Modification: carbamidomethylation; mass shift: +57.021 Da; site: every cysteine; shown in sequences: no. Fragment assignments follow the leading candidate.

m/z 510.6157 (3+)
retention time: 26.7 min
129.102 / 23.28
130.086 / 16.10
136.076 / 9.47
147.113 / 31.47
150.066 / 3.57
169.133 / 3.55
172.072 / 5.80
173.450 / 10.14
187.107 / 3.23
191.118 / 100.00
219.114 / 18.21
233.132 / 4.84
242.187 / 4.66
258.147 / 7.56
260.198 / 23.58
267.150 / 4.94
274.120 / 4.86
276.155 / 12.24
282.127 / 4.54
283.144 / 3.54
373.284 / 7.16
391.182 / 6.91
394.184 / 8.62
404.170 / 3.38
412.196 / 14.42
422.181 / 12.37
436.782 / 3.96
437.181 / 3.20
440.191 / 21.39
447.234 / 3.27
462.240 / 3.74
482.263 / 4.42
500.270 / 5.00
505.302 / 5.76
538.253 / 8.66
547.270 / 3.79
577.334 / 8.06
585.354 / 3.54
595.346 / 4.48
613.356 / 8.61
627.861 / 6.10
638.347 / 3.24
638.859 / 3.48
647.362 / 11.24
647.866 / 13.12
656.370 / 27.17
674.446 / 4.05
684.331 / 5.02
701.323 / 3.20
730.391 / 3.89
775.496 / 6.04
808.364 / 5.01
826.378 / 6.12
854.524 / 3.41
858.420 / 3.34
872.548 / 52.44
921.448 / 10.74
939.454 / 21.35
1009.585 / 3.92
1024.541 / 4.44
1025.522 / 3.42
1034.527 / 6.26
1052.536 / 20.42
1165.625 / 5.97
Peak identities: y1 +K = 147.113 | y2 +L = 260.198 | y3 +L = 373.284 | y6 +TSL = 674.446 | y7 +T = 775.496 | y8 +P = 872.548 | y8^2 = 436.782 | y9^2 +H = 505.302 | y11^2 +GS = 577.334 | y12^2 +T = 627.861 | y13^2 +G = 656.370 | b2 +AF = 219.114 | y1-H2O = 129.102 | y1-NH3 = 130.086 | y2-H2O = 242.187 | y13-H2O^2 = 647.362 | a2 = 191.118 | internal-PTTSL = 500.270 | internal-PTTSLL = 613.356 | y13-H2O^2 iso1 = 647.866
Proposed peptides:
1. AFGTGSHPTTSLLLK (confidence 99%)
Mods: none
Formula: C69H112N18O21
Matched intensity: 56%
Cleavages seen: 10 of 14
From protein: Ribosomal protein L11 methyltransferase (prmA, Q8R6G7)
Location: 151-165
Neutral mass: 1528.825 Da

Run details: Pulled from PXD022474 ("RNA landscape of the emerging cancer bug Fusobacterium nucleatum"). Organism of origin: Fusobacterium nucleatum subsp. nucleatum ATCC 23726. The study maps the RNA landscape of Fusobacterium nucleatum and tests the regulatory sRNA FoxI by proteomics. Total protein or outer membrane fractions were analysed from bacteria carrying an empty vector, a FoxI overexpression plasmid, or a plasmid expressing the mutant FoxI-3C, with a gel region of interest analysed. Sample details: strain: ATCC 23726. The proteins underwent trypsin digestion. The mass spectrometer used was Orbitrap Fusion, with HCD as the fragmentation method.